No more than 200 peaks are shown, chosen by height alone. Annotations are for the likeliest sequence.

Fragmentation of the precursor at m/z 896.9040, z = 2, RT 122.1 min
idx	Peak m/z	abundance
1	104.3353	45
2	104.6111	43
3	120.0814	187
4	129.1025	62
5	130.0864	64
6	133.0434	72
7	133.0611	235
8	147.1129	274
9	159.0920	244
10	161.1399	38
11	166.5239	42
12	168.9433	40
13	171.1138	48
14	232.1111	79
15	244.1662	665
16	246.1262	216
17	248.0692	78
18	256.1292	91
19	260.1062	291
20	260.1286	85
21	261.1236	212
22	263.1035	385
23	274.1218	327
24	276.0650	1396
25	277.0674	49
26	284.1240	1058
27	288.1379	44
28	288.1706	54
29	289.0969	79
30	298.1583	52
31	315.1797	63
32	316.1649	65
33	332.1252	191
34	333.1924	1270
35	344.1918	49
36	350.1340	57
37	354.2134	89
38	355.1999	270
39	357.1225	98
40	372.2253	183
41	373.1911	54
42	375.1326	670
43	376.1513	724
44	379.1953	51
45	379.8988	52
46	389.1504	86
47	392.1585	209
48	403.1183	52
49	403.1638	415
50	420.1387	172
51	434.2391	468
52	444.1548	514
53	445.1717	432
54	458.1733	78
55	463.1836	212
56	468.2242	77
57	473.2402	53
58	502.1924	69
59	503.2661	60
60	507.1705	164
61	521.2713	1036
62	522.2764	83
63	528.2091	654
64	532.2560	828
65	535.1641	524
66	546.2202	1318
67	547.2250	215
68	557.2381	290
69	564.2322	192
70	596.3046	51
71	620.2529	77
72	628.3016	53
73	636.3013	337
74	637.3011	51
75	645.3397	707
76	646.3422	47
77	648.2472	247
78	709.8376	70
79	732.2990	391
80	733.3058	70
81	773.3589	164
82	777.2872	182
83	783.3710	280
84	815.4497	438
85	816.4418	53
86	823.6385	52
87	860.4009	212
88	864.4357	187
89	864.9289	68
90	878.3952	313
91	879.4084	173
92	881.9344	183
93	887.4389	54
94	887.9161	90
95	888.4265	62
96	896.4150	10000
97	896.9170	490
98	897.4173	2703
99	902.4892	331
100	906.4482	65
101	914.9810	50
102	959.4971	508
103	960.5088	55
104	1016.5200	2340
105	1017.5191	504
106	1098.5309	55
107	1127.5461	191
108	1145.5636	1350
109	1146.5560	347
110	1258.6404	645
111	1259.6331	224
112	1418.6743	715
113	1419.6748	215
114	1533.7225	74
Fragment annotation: 129.1025: y_1-H2O, 130.0864: y_1-NH3, 133.0434: C(cam) immonium, 147.1129: y_1, 171.1138: internal-GI, 232.1111: internal-C(+57.02)V-CO, 244.1662: y_2, 246.1262: internal-C(+57.02)L-CO, 248.0692: a_2, 260.1062: internal-C(+57.02)V, 274.1218: internal-C(+57.02)L, 276.0650: b_2, 277.0674: b_2 iso1, 289.0969: internal-C(+57.02)Q, 354.2134: y_3-H2O, 355.1999: y_3-NH3, 357.1225: b_3-H2O, 372.2253: y_3, 373.1911: internal-VC(+57.02)L, 375.1326: b_3, 403.1638: internal-C(+57.02)LE, 420.1387: internal-C(+57.02)VC(+57.02), 507.1705: a_4, 532.2560: y_4, 535.1641: b_4, 620.2529: a_5, 645.3397: y_5, 646.3422: y_5 iso1, 648.2472: b_5, 709.8376: y_13²⁺, 777.2872: b_6, 815.4497: y_7, 959.4971: y_9, 960.5088: y_9 iso1, 1016.5200: y_10, 1017.5191: y_10 iso1, 1127.5461: y_11-H2O, 1145.5636: y_11, 1258.6404: y_12, 1259.6331: y_12 iso1, 1418.6743: y_13, 1419.6748: y_13 iso1
Proposed peptide: N(+0.98)C(+57.02)VC(+57.02)LEGGSGIIC(+57.02)QPK
Assignment confidence: 99%
Close rivals: none close
Molecular formula: C72H121N21O26S3; Calculated monoisotopic mass: 1791.7954 Da; Intensity explained: 36%; Protein: Mucin-2 (MUC2, Q02817); Residues the ladder does not order: N1-C2, G8-S9, G10-I11

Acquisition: The analysed material came from Homo sapiens. Sample details: material: colorectal tissue, microdissected cells (FFPE); clinical group: adenoma. Digested with trypsin. Frag. method: HCD.